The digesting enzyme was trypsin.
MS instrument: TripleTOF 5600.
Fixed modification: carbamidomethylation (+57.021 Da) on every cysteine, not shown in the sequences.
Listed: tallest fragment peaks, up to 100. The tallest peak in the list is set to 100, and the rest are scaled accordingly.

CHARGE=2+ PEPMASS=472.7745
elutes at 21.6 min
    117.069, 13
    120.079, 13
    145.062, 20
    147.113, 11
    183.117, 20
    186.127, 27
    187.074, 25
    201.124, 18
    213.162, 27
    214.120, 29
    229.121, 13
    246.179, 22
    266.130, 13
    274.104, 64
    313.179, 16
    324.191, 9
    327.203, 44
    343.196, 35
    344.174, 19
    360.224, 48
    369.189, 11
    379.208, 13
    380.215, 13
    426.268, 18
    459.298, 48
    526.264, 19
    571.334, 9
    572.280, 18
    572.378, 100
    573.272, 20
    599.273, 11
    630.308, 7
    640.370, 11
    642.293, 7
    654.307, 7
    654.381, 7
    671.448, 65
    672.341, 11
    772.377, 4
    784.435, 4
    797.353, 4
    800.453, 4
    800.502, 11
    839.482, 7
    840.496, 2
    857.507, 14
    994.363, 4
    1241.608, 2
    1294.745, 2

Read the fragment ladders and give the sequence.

In neutral form, the 2+ precursor at m/z 472.7745 has a mass of 943.534 Da.

Beginning at water plus a proton (19.018), read the y ions from the C-terminus:
y1 147.113: +128.095 = K
y2 246.179: +99.066 = V
y3 360.224: +114.045 = N
y4 459.298: +99.074 = V
y5 572.378: +113.080 = L/I
y6 671.448: +99.070 = V
y7 800.502: +129.054 = E
y8 857.507: +57.005 = G
Mass difference, last y ion to MH+: 87.03 = S

b ladder, starting at 1.007 for a proton, read from the N-terminus:
b2 145.062: +144.055 = a mass that would fit G + S
b3 274.104: +129.042 = E

Peptide: SGEVLVNVK | calculated mass: 943.534 Da. The mass differences alone cannot distinguish L from I.

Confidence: 99%
Matched peaks: b2+ 145.06 | y1+ 147.11 | int(EV-CO) 201.12 | int(VL) 213.16 | int(VN) 214.12 | int(EV) 229.12 | y2+ 246.18 | b3+ 274.10 | int(LVN) 327.20 | y3-NH3+ 343.20 | y3+ 360.22 | y4+ 459.30 | y5+ 572.38 | y6+ 671.45 | y7+ 800.50 | y8-H2O+ 839.48 | y8-NH3+ 840.50 | y8+ 857.51